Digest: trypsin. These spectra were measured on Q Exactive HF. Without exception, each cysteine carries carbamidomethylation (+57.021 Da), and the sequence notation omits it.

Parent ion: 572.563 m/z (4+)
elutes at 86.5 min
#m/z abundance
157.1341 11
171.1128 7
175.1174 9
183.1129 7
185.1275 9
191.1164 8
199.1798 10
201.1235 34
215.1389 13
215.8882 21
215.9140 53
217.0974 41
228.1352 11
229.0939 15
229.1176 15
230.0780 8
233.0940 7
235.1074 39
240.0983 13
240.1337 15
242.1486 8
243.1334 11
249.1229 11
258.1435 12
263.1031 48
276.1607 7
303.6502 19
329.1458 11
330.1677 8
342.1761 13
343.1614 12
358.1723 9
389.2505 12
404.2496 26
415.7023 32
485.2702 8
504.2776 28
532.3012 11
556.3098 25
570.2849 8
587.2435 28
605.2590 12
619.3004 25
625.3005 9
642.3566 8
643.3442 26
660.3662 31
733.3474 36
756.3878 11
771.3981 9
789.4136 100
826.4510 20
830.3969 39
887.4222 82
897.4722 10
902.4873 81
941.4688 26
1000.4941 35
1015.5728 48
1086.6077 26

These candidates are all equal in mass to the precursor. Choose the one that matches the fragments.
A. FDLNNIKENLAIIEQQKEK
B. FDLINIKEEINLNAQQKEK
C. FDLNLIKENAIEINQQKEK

Which one? A, FDLNNIKENLAIIEQQKEK. Matching b and y ions: 9 for A, 5 for B and 5 for C.

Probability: 0.99
Marked peaks:
m/z 235.1074: a2
m/z 258.1435: y2-H2O
m/z 263.1031: b2
m/z 276.1607: y2
m/z 342.1761: internal LNN
m/z 343.1614: internal DLN
m/z 358.1723: b3-H2O
m/z 404.2496: y3
m/z 485.2702: internal NIKE
m/z 532.3012: y4
m/z 587.2435: b5-NH3
m/z 642.3566: y5-H2O
m/z 643.3442: y5-NH3
m/z 660.3662: y5
m/z 771.3981: y6-H2O
m/z 789.4136: y6
m/z 902.4873: y7
m/z 1015.5728: y8
m/z 1086.6077: y9
Looks chimeric with: EFVNDILGPNDDITR (3+), giving y1 175.1174, y3 389.2505, y4 504.2776, b5 605.2590, y5 619.3004, y6 733.3474, y7 830.3969, y8 887.4222